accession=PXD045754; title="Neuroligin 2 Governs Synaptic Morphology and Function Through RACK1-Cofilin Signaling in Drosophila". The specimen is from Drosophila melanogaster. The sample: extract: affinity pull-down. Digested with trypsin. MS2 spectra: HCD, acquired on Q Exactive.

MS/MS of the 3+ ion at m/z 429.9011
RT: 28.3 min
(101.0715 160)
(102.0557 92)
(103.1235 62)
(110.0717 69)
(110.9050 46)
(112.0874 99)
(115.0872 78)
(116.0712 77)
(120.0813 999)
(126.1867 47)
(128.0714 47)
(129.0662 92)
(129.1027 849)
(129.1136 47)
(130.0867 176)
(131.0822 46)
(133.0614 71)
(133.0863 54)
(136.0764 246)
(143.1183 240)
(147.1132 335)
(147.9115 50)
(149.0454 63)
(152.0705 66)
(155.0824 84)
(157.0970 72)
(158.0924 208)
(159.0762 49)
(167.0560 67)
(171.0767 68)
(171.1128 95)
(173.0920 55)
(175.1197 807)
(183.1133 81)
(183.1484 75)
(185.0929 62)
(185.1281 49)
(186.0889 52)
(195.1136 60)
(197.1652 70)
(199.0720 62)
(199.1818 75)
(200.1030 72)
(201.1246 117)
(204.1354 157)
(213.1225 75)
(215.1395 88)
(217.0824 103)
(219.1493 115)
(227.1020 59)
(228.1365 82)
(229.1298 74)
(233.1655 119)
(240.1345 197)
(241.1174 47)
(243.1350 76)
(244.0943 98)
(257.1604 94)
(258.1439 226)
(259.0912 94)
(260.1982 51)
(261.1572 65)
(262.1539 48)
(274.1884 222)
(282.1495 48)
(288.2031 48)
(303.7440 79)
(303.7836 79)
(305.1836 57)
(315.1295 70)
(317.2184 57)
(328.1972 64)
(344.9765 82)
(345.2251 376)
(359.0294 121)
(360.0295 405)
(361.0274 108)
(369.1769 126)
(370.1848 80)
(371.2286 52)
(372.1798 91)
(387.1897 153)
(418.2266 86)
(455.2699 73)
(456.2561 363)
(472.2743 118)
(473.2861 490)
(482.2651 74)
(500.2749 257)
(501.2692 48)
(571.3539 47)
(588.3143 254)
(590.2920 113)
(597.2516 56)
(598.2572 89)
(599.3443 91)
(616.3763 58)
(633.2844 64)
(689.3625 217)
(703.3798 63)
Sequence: KEELVTDQAVR
Chance of being right: 99%
Modified residues: none; Chemical formula: C54H94N16O20; Precursor error: -1.2 ppm; Explained intensity: 37%; Backbone bonds with an ion: 9 of 10; Observed mass: 1286.681 Da; Order not fixed by the main ion series: K1-E2
Matched peaks: [(101.0715, "immonium Q"), (102.0557, "immonium E"), (112.0874, "immonium R-NH3"), (129.1136, "immonium R"), (158.0924, "y1-NH3"), (175.1197, "y1"), (185.0929, "b3-H2O++"), (240.1345, "b2-H2O"), (241.1174, "b2-NH3"), (257.1604, "y2-NH3"), (258.1439, "b2"), (274.1884, "y2"), (315.1295, "int. DQA"), (328.1972, "y3-NH3"), (345.2251, "y3"), (369.1769, "b3-H2O"), (372.1798, "int. EEL"), (387.1897, "b3"), (456.2561, "y4-NH3"), (473.2861, "y4"), (482.2651, "b4-H2O"), (500.2749, "b4"), (588.3143, "y5"), (599.3443, "b5"), (689.3625, "y6")]